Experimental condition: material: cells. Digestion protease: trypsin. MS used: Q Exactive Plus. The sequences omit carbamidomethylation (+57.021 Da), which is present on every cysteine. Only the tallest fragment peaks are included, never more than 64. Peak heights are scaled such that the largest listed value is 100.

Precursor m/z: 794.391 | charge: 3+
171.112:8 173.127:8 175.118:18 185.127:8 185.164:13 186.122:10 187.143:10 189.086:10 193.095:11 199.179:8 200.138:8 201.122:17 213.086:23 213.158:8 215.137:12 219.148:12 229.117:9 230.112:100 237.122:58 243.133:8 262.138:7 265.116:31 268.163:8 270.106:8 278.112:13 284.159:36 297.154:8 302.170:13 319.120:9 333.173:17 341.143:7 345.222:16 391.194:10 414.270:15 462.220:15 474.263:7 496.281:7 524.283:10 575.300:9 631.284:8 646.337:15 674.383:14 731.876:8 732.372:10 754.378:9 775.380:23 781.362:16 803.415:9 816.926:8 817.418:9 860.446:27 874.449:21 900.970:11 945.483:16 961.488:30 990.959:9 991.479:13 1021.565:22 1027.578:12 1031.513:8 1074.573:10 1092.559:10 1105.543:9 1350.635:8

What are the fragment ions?
262.138 -> y2 +DK | 333.173 -> y3 +A | 462.220 -> y4 +E | 575.300 -> y5 +L | 646.337 -> y6 +A | 775.380 -> y7 +E | 874.449 -> y8 +V | 945.483 -> y9 +A | 1092.559 -> y10 +F | 1350.635 -> y12 +EE | 990.959 -> y18++ | 189.086 -> b2 +ST | 302.170 -> b3 +I | 1031.513 -> b10 | 284.159 -> b3-H2O

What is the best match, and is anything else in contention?
STIVACDGKVEEFAVEALEADK 99%